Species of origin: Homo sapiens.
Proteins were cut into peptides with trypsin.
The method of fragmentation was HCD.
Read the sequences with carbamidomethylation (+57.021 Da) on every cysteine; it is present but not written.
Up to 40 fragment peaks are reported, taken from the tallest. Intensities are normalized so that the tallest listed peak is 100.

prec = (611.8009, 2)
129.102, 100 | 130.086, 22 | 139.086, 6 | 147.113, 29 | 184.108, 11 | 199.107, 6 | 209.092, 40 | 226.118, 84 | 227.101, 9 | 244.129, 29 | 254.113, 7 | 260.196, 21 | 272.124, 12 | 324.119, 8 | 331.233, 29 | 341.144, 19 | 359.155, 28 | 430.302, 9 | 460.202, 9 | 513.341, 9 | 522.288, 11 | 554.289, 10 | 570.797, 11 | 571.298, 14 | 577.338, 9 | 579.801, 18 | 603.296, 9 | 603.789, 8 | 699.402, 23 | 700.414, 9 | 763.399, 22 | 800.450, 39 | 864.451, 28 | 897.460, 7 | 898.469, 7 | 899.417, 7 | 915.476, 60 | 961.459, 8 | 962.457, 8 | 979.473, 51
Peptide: DKDTGEM(+15.99)VALK
Confidence: 99%
Modified residues: oxidation on M7
Explained intensity: 81%
Source protein: Cyclin-dependent kinase 13 (CDK13, Q14004)
Residues: 724-734
Taxon: Homo sapiens
Residues the ladder does not order: G5-E6
Annotation: 129.10 [y1-H2O] | 130.09 [y1-NH3] | 147.11 [y1] | 226.12 [b2-H2O] | 227.10 [b2-NH3] | 244.13 [b2] | 260.20 [y2] | 331.23 [y3] | 341.14 [b3-H2O] | 359.16 [b3] | 430.30 [y4] | 460.20 [b4] | 513.34 [y5-CH4SO] | 522.29 [y10-CH4SO(2+)] | 554.29 [y10(2+)] | 577.34 [y5] | 579.80 [precursor-CH4SO(2+)] | 699.40 [y7-CH4SO] | 763.40 [y7] | 800.45 [y8-CH4SO] | 864.45 [y8] | 915.48 [y9-CH4SO] | 961.46 [y9-H2O] | 962.46 [y9-H2O 13C] | 979.47 [y9]